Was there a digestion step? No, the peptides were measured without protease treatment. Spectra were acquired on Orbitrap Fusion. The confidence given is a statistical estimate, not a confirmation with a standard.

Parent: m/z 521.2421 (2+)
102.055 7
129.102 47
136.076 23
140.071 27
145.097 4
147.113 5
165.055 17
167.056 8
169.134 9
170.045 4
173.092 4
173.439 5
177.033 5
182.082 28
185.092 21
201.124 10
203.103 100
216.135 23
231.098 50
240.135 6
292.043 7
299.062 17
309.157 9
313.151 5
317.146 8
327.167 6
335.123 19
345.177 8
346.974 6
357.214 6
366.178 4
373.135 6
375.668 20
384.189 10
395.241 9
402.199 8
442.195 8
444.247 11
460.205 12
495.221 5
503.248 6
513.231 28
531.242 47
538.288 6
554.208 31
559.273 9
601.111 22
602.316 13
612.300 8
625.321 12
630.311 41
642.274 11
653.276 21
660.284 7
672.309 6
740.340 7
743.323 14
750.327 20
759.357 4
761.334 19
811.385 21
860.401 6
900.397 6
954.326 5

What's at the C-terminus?
Y, that is, tyrosine.

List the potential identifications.
TEADSKEVY
Conf.: 99%

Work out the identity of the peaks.
- y1, 182.082
- y4, 538.288
- y5, 625.321
- y7, 811.385
- b2, 231.098
- b7, 761.334
- b8, 860.401
- b7-H2O, 743.323
- a2, 203.103
- int. SKE-H2O, 327.167
- int. SKE, 345.177
- int. KEV, 357.214
- int. ADSK, 402.199
- int. SKEV, 444.247
- int. DSKE, 460.205
- imm(E), 102.055
- imm(Y), 136.076

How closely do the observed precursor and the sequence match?
Compared with the calculated m/z (521.2404), the error amounts to +3.3 ppm.

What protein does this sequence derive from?
Rho GTPase-activating protein 5 (ARHGAP5, Q13017), residues 467 to 475.

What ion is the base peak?
The peak at m/z 203.103 is a2: the first 2 residues (TE), charge 1+, minus CO.